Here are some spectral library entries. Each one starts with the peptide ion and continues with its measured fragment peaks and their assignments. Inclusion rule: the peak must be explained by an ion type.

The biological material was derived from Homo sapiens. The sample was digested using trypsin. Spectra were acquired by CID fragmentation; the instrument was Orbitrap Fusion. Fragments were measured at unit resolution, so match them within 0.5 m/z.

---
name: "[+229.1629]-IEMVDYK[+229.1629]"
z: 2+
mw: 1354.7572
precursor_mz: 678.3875
masses: [343.23, 376.23, 472.24, 539.29, 603.26, 604.26, 654.30, 669.49, 702.32, 753.35, 817.39, 818.36, 884.42, 980.46, 1013.41]
heights: [8.3, 18.0, 18.1, 100.0, 16.2, 7.8, 11.2, 25.6, 8.3, 9.7, 84.1, 11.9, 10.4, 6.8, 22.3]
annotation: ["b_1", "y_1", "b_2", "y_2", "b_3", "b_3+i", "y_3", "precursor-H2O(2+)", "b_4", "y_4", "b_5", "b_5+i", "y_5", "b_6", "y_6"]
Estimated probability: 0.99

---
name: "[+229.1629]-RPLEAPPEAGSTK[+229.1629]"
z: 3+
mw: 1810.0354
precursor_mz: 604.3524
masses: [363.23, 376.26, 398.83, 447.29, 459.72, 477.31, 495.64, 508.37, 560.41, 564.27, 595.81, 598.49, 621.32, 624.38, 668.06, 692.43, 725.54, 779.38, 796.39, 797.46, 918.48, 1015.52, 1119.52]
heights: [18.7, 20.4, 13.0, 44.2, 9.9, 14.1, 9.8, 65.3, 100.0, 15.0, 44.7, 47.1, 40.0, 16.7, 8.9, 44.1, 12.0, 9.6, 29.3, 8.2, 21.5, 8.7, 8.8]
annotation: ["b_4(2+)", "y_1", "b_5(2+)", "b_6(2+)", "y_7(2+)", "y_2", "b_7(2+)", "y_8(2+)", "b_8(2+)", "y_3", "b_9(2+)", "precursor-H2O(3+)", "y_4", "b_10(2+)", "b_11(2+)", "y_5", "b_4", "b_5-NH3", "b_5", "b_5+i", "y_7", "y_8", "b_8"]
Estimated probability: 0.99

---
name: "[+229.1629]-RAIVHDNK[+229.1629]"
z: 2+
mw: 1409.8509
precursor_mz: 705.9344
masses: [376.15, 386.06, 473.33, 490.25, 570.29, 605.28, 696.70, 742.26, 806.41, 904.38, 921.45, 922.48, 1025.52, 1035.44]
heights: [5.7, 5.3, 5.0, 79.9, 4.8, 5.7, 14.7, 5.3, 9.6, 7.1, 100.0, 8.1, 13.8, 5.2]
annotation: ["y_1", "b_1", "y_2-NH3", "y_2", "b_3", "y_3", "precursor-H2O(2+)", "y_4", "b_5", "b_6-NH3", "b_6", "b_6+i", "y_7", "b_7"]
Estimated probability: 0.99